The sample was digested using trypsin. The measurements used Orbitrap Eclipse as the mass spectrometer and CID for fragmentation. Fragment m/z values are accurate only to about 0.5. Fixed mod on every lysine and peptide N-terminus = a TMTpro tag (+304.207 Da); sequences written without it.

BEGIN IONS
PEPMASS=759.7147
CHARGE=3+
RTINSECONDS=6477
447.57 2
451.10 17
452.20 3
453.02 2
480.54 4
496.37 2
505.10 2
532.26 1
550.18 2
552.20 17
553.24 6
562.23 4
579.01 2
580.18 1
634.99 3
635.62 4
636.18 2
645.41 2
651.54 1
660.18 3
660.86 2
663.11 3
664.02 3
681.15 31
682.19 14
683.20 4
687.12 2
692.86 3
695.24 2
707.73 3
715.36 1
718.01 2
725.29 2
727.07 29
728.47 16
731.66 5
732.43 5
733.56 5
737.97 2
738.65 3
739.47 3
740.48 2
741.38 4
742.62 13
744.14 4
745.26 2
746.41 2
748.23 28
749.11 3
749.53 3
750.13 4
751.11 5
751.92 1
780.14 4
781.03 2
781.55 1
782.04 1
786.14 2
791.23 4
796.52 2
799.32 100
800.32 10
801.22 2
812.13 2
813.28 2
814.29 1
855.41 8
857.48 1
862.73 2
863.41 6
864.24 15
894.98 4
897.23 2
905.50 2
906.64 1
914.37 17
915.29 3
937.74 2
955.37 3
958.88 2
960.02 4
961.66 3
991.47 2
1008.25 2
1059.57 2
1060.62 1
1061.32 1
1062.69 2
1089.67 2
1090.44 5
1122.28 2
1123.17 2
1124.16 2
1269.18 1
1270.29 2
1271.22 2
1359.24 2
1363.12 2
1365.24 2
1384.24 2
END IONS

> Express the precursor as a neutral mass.
2276.122 Da; that is (m/z − 1.00728) times 3.

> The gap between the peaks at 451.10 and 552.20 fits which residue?
Gap of 101.10 observed, consistent with residue mass 101.05 for threonine (T).

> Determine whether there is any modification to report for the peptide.
Yes. Reportable: oxidation on M6.

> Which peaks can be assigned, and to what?
y1 +K 451.10, y2 +T 552.20, y3 +E 681.15, b5 812.13, b7 +M(+15.99)Y 1122.28, b11++ 799.32, b12++ +E 863.41, y1 iso1 452.20, y2 iso1 553.24, y3 iso1 682.19

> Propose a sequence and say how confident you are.
  SGAEYM(+15.99)YFNNVETK (confidence 0.99)

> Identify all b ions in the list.
b5, b7, b11 and b12.

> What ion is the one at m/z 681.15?
Peak m/z 681.15 -> y3: the last 3 residues (ETK), charge 1+.

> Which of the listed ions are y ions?
y1, y2 and y3.

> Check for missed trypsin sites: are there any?
Missed sites: 0.